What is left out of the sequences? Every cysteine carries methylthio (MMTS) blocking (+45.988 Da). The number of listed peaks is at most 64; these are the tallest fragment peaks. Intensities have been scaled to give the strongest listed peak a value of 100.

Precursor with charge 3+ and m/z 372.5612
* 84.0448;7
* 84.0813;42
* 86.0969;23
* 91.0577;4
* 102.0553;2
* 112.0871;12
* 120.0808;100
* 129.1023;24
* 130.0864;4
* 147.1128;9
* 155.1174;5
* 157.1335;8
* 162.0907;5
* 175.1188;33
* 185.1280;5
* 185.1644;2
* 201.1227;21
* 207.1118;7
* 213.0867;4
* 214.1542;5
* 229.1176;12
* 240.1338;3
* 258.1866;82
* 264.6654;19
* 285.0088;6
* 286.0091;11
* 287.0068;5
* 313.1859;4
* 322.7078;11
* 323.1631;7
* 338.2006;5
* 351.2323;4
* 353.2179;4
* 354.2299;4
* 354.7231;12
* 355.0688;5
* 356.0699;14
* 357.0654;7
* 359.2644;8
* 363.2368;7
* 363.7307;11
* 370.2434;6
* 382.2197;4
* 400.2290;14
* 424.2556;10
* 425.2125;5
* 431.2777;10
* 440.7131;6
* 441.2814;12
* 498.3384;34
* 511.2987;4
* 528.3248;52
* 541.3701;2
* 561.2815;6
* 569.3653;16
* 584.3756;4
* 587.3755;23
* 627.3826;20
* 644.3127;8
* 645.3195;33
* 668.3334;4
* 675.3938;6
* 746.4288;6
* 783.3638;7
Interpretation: KQIAFPQRK
ID confidence: 99%
Mods: none | Theoretical neutral mass: 1114.6611 Da | Mass error: +0.6 ppm | Intensity explained: 42% | Bond coverage: 4 of 8 | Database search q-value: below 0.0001 | From protein: Large ribosomal subunit protein uL29A (RPL35A, P0CX84) | Position in protein: 107-115 | Species: Saccharomyces cerevisiae | Observed mass: 1114.662 Da
Fragment assignments:
147.11  y1
528.32  y4
264.67  y4++
675.39  y5
338.20  y5++
746.43  y6
370.24  b3
441.28  b4
129.10  y1-H2O
130.09  y1-NH3
511.30  y4-NH3
240.13  b2-NH3
120.08  b2-H2O++
353.22  b3-NH3
424.26  b4-NH3
313.19  internal QIA
382.22  internal PQR
84.04  immonium Q-NH3
84.08  immonium K-NH3
86.10  immonium L/I
112.09  immonium R-NH3

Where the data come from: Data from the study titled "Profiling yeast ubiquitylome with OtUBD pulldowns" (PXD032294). Sample: Saccharomyces cerevisiae. The sample: material: whole cell lysate, affinity pulldown eluate; medium: YPD; time: mid-exponential phase. Protein cleavage by trypsin. Measured on Q Exactive.